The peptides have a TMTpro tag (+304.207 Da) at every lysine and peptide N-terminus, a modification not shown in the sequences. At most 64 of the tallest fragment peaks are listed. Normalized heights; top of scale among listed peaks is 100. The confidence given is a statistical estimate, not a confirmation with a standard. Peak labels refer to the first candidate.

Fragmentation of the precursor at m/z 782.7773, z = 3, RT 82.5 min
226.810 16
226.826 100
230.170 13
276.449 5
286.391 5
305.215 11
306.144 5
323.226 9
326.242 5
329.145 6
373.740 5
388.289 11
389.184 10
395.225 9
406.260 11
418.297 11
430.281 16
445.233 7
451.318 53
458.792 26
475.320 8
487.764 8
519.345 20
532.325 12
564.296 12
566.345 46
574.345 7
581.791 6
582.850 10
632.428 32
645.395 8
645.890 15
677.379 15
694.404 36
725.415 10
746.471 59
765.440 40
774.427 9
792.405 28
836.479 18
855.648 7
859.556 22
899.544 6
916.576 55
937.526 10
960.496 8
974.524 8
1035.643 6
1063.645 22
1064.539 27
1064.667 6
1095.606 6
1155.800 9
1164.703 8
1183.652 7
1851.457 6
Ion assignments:
mz,ion
305.22,cleaved tag
306.14,int. GFT
406.26,b1
451.32,y1
519.35,b2
566.35,y2
632.43,b3
677.38,y3-NH3
694.40,y3
746.47,b4
765.44,y4
836.48,y5
859.56,b5
899.54,b6-NH3
916.58,b6
937.53,y6
1035.64,a7
1063.65,b7
Peptide matches:
  TLLNLGFTSGTTAAQDK | 99%
Modifications: only the fixed ones; Molecular formula: C91[13C]14H174N22[15N]4O33; Mass error: +0.6 ppm; Bonds covered: 13 of 16; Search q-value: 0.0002; Taxon: Bdellovibrio bacteriovorus; Precursor neutral mass: 2345.310 Da

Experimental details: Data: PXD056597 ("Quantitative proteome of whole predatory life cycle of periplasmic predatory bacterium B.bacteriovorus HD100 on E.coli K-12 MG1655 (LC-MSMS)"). The origin of the sample is Bdellovibrio bacteriovorus HD100. Experimental condition: strain: HD100 and K-12 MG1655; material: cell pellet; genotype: wild type; medium: Ca/HEPES buffer. Peptides were produced with trypsin as the protease. The experiment used Orbitrap Fusion Lumos as its mass spectrometer.